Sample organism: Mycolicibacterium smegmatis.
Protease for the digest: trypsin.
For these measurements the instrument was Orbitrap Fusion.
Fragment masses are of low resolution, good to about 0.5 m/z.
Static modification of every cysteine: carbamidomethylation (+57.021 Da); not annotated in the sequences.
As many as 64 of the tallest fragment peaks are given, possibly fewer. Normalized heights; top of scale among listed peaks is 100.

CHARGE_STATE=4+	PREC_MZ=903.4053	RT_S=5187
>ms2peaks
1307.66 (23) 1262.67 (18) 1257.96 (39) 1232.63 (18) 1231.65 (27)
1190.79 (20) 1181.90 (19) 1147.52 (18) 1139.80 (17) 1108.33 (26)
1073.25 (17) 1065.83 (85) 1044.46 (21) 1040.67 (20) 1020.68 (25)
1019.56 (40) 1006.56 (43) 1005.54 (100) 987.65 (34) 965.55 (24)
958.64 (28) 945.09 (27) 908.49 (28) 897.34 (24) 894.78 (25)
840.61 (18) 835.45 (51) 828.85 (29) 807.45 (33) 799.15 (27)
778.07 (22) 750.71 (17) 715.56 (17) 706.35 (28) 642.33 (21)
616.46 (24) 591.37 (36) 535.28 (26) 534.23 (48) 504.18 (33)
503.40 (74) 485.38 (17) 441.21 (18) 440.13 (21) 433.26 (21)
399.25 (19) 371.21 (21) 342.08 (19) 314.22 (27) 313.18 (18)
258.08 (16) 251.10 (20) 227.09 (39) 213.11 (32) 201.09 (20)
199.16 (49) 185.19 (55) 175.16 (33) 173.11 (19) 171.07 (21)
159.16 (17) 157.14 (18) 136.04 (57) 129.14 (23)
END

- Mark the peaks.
  imm. Y = 136.04 | y1-H2O = 157.14 | imm. W = 159.16 | y1 = 175.16 | y4 = 433.26 | y10++ = 503.40 | b4 = 534.23 | y6 = 591.37 | y12++ = 616.46 | y7 = 706.35 | y15++ = 799.15 | y8 = 807.45 | y9 = 908.49 | b16++ = 958.64 | y10 = 1005.54 | y10 iso1 = 1006.56 | b9 = 1019.56 | b9 iso1 = 1020.68 | b18++ = 1065.83 | b20++ = 1190.79 | y12 = 1231.65 | y12 iso1 = 1232.63

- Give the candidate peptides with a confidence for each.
  FRDDPSSVDPSWHEFLVDYSPEPTTDSASNGR - 99%

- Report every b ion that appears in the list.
  b4, b9, b16, b18 and b20.

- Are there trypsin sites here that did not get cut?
  Cleavage was missed after R2, for a total of 1.